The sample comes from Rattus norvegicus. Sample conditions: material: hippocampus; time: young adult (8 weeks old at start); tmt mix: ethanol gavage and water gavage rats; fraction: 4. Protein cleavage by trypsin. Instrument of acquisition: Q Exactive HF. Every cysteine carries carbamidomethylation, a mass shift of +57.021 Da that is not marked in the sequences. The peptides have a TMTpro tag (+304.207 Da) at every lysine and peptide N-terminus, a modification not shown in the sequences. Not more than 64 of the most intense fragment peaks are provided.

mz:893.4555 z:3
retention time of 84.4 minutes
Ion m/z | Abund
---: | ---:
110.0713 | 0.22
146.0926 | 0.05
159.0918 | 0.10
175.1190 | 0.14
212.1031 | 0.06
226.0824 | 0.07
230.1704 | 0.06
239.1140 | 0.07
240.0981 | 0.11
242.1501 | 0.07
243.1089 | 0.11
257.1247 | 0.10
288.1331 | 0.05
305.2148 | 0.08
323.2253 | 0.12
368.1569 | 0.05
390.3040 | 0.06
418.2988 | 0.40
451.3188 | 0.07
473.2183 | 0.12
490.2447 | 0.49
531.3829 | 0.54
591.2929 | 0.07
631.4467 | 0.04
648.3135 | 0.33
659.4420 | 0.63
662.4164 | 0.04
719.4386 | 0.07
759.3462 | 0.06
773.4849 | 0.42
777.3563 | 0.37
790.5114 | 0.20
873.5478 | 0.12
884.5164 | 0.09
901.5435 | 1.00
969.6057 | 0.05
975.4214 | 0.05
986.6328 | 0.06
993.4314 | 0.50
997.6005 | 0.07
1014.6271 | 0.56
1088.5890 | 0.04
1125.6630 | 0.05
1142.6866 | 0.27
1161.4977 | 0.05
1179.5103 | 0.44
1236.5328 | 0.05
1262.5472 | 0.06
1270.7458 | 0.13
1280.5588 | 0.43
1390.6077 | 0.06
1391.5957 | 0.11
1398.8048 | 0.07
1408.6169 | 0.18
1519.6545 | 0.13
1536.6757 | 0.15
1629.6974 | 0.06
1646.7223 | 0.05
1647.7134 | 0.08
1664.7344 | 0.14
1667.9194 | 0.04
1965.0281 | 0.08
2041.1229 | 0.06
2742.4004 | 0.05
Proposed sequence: LLQNQIQQQTWTDEGTPSMR [99%]
Mods: only the fixed ones | Explained intensity: 85% | Taxon: Rattus norvegicus
What each peak is:
901.54,b5
659.44,b3
1014.63,b6
531.38,b2
993.43,y9
490.24,y4
1179.51,y10
1280.56,y11
773.48,b4
418.30,b1
777.36,y7
648.31,y6
1142.69,b7
1408.62,y12
1536.68,y13
1664.73,y14
175.12,y1
1270.75,b8
1519.65,y13-NH3
873.55,a5
473.22,y4-NH3
243.11,int(QN)
1391.60,y12-NH3
257.12,int(QQ)
159.09,imm(W)
884.52,b5-NH3
1647.71,y14-NH3
305.21,tag ion
997.60,b6-NH3
591.29,y5
242.15,int(LQ)
1398.80,b9
986.63,a6
1390.61,y12-H2O
1262.55,y11-H2O
390.30,a1
759.35,y7-H2O
1161.50,y10-H2O
1125.66,b7-NH3
288.13,int(TW)
1646.72,y14-H2O
975.42,y9-H2O
631.45,a3
1667.92,b11-H2O